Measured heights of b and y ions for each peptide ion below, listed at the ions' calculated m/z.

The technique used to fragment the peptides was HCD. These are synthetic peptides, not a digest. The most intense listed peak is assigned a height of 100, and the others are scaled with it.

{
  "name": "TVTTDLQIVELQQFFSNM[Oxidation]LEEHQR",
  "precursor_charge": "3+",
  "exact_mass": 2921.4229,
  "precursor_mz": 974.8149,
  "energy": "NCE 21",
  "mass": [201.123, 302.171, 303.178, 403.219, 440.236, 518.246, 569.279, 580.262, 631.330, 653.796, 727.330, 759.388, 791.359, 855.389, 872.472, 911.931, 971.541, 976.452, 1025.986, 1082.528, 1100.583, 1146.557, 1159.516, 1203.099, 1260.613, 1306.584, 1311.137, 1361.661],
  "y": [63, 21, 5, 5, 3, 14, 3, 3, 13, 5, 3, 11, 6, 11, 14, 16, 5, 38, 81, 59, 2, 56, 2, 29, 27, 2, 33, 100],
  "annotation": ["b2", "b3", "y2", "b4", "y3", "b5", "y4", "y9(2+)", "b6", "y10(2+)", "y11(2+)", "b7", "y12(2+)", "y13(2+)", "b8", "y14(2+)", "b9", "y15(2+)", "y16(2+)", "y17(2+)", "b10", "y18(2+)", "y9", "y19(2+)", "y20(2+)", "y10", "y21(2+)", "y22(2+)"]
}

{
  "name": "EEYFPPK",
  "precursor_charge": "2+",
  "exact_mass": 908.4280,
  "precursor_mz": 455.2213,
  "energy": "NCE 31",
  "mass": [147.113, 244.166, 259.092, 341.218, 422.156, 488.287, 651.350],
  "y": [5, 26, 5, 100, 1, 8, 5],
  "annotation": ["y1", "y2", "b2", "y3", "b3", "y4", "y5"]
}

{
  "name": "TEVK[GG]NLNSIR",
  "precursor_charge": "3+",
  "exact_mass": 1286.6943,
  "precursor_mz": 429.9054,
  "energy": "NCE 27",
  "mass": [175.119, 231.098, 245.143, 288.203, 301.685, 330.166, 375.235, 400.219, 479.775, 489.278, 529.309, 572.304, 602.362, 686.347, 716.405, 799.431, 958.543],
  "y": [14, 57, 1, 9, 2, 6, 55, 3, 19, 100, 33, 4, 19, 6, 41, 3, 4],
  "annotation": ["y1", "b2", "y4(2+)", "y2", "y5(2+)", "b3", "y3", "b6(2+)", "y7(2+)", "y4", "y8(2+)", "b4", "y5", "b5", "y6", "b6", "y7"]
}

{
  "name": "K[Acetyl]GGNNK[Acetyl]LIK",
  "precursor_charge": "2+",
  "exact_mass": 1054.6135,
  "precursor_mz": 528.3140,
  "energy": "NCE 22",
  "mass": [147.113, 228.134, 260.197, 285.156, 342.177, 373.281, 398.719, 399.199, 455.261, 513.242, 543.386, 657.429, 683.347, 771.472, 796.431, 828.494, 885.515, 909.515],
  "y": [92, 45, 48, 13, 6, 23, 17, 14, 2, 13, 13, 13, 15, 14, 32, 76, 100, 57],
  "annotation": ["y1", "b2", "y2", "b3", "b6(2+)", "y3", "b7(2+)", "b4", "b8(2+)", "b5", "y4", "y5", "b6", "y6", "b7", "y7", "y8", "b8"]
}

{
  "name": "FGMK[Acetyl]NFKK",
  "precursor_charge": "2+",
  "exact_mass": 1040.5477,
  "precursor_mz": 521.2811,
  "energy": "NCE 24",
  "mass": [147.113, 205.097, 275.208, 419.236, 422.276, 447.747, 506.243, 536.319, 620.286, 706.425, 767.354, 837.465, 894.487, 895.449],
  "y": [64, 29, 12, 57, 5, 100, 14, 25, 7, 42, 16, 36, 67, 39],
  "annotation": ["y1", "b2", "y2", "y6(2+)", "y3", "y7(2+)", "b4", "y4", "b5", "y5", "b6", "y6", "y7", "b7"]
}

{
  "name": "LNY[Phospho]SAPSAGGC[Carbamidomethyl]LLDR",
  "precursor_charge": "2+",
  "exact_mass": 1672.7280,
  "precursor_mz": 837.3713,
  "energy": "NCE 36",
  "mass": [175.119, 228.134, 290.146, 471.164, 523.258, 558.196, 790.388, 861.425, 948.457, 1045.510, 1116.547, 1203.579, 1446.608],
  "y": [22, 18, 3, 17, 6, 3, 13, 7, 11, 100, 13, 15, 3],
  "annotation": ["y1", "b2", "y2", "b3", "y10(2+)", "b4", "y7", "y8", "y9", "y10", "y11", "y12", "y13"]
}

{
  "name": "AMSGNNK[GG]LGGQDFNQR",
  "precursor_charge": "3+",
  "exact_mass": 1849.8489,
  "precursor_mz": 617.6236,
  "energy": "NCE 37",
  "mass": [175.119, 203.085, 303.178, 340.162, 417.220, 564.289, 575.224, 638.823, 679.316, 807.374, 817.362, 864.396, 921.417, 1034.501, 1044.489, 1276.639, 1390.682],
  "y": [14, 11, 8, 3, 12, 35, 1, 1, 28, 8, 2, 20, 100, 46, 5, 4, 2],
  "annotation": ["y1", "b2", "y2", "y5(2+)", "y3", "y4", "b6", "y10(2+)", "y5", "y6", "b7", "y7", "y8", "y9", "b10", "y10", "y11"]
}